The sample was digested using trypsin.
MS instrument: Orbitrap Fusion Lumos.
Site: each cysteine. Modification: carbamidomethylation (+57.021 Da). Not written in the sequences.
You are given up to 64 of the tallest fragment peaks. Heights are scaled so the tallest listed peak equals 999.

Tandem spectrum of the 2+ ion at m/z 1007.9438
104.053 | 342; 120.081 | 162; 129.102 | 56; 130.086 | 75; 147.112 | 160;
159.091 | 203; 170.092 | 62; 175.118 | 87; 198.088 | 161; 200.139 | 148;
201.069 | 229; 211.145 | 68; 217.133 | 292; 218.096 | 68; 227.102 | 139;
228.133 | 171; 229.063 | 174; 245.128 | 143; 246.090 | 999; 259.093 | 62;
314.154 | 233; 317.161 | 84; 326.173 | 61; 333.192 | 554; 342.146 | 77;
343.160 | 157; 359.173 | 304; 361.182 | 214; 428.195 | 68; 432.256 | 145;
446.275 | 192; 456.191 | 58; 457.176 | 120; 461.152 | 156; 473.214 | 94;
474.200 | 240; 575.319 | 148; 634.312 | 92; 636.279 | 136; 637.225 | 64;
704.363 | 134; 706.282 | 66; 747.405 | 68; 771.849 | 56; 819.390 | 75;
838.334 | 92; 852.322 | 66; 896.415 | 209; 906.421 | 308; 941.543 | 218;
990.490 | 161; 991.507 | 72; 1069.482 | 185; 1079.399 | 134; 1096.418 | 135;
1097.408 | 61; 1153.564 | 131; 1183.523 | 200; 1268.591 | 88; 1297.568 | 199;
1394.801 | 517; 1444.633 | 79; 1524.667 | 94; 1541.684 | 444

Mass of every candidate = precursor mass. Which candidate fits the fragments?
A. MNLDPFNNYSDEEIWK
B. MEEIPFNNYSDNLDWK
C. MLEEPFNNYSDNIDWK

Answer: A (MNLDPFNNYSDEEIWK). Series b and y, matched ions: 15 for A, 2 for B and 3 for C.

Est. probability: 0.99
Ion assignments: y1 = 147.112, y2 = 333.192, y3 = 446.275, y4 = 575.319, y5 = 704.363, y6 = 819.390, y7 = 906.421, y8 = 1069.482, y9 = 1183.523, y10 = 1297.568, y11 = 1444.633, y12 = 1541.684, b2 = 246.090, b3 = 359.173, b4 = 474.200, y1-H2O = 129.102, y1-NH3 = 130.086, y12-NH3 = 1524.667, b2-NH3 = 229.063, b3-NH3 = 342.146, b4-H2O = 456.191, b4-NH3 = 457.176, a2 = 218.096, internal-NL-CO = 200.139, internal-PF-CO = 217.133, internal-NL = 228.133, internal-PF = 245.128, internal-EE = 259.093, internal-LDP = 326.173, internal-NLD = 343.160, internal-SDEE = 461.152, internal-PFNN = 473.214, internal-PFNNY = 636.279, imm M = 104.053, imm F = 120.081, imm W = 159.091